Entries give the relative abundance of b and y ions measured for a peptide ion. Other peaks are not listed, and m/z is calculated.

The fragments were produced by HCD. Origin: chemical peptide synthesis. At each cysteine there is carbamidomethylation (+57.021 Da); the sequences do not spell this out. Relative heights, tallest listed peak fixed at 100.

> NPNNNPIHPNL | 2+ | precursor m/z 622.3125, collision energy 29
132.102	2.0 "y1"
212.103	38.0 "b2"
246.145	6.0 "y2"
326.146	5.0 "b3"
343.198	100.0 "y3"
345.700	2.0 "y6^2"
440.189	13.0 "b4"
451.217	8.0 "b8^2"
480.257	27.0 "y4"
499.744	8.0 "b9^2"
516.765	5.0 "y9^2"
554.232	15.0 "b5"
556.765	16.0 "b10^2"
565.291	79.0 "y10^2"
593.341	3.0 "y5"
690.393	70.0 "y6"
764.369	6.0 "b7"
804.436	22.0 "y7"
901.427	25.0 "b8"
918.479	28.0 "y8"
1032.522	20.0 "y9"
1129.575	2.0 "y10"

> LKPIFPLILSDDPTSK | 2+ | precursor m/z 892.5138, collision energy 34
147.113	8.0 "y1"
234.145	19.0 "y2"
242.186	14.0 "b2"
335.193	6.0 "y3"
339.239	7.0 "b3"
432.245	92.0 "y4"
547.272	23.0 "y5"
593.322	12.0 "y11^2"
599.392	3.0 "b5"
662.299	9.0 "y6"
666.856	13.0 "y12^2"
749.331	33.0 "y7"
771.924	9.0 "y14^2"
835.972	3.0 "y15^2"
862.415	47.0 "y8"
975.499	23.0 "y9"
1088.583	15.0 "y10"
1185.636	100.0 "y11"
1332.705	34.0 "y12"
1352.782	2.0 "b12"
1445.789	6.0 "y13"
1542.841	24.0 "y14"

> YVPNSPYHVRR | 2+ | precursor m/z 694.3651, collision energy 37
175.119	28.0 "y1"
263.139	5.0 "b2"
331.220	2.0 "y2"
414.235	8.0 "y6^2"
430.288	1.0 "y3"
457.751	7.0 "y7^2"
514.773	3.0 "y8^2"
563.299	100.0 "y9^2"
567.347	3.0 "y4"
612.833	9.0 "y10^2"
730.411	1.0 "y5"
827.464	5.0 "y6"
914.495	4.0 "y7"
1028.538	4.0 "y8"
1125.591	16.0 "y9"
1213.611	2.0 "b10"

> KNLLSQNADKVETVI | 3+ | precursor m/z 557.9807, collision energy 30
132.102	100.0 "y1"
231.170	13.0 "y2"
356.229	12.0 "b3"
435.246	4.0 "b8^2"
469.313	25.0 "b4"
556.345	5.0 "b5"
556.807	5.0 "b10^2"
606.341	17.0 "b11^2"
670.862	25.0 "b12^2"
684.404	10.0 "b6"
721.386	40.0 "b13^2"
770.920	22.0 "b14^2"
772.420	5.0 "y14^2"
798.447	8.0 "b7"
803.451	6.0 "y7"
869.484	11.0 "b8"
984.511	16.0 "b9"
1112.606	4.0 "b10"

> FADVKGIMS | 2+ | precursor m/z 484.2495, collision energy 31
106.050	62.5 "y1"
219.113	72.9 "b2"
237.090	31.2 "y2"
334.140	29.2 "b3"
433.208	16.7 "b4"
535.291	27.1 "y5"
618.325	18.8 "b6"
634.359	20.8 "y6"
731.409	62.5 "b7"
749.386	100.0 "y7"
820.423	47.9 "y8"
862.449	20.8 "b8"

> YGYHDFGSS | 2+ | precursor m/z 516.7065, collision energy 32
106.050	100.0 "y1"
193.082	57.0 "y2"
221.092	12.0 "b2"
250.103	2.0 "y3"
318.624	4.0 "b5^2"
384.155	4.0 "b3"
406.664	16.0 "y7^2"
420.669	3.0 "b7^2"
464.185	8.0 "b8^2"
521.214	18.0 "b4"
636.241	55.0 "b5"
649.258	16.0 "y6"
783.310	25.0 "b6"
812.321	28.0 "y7"
840.331	61.0 "b7"
869.342	25.0 "y8"
927.363	24.0 "b8"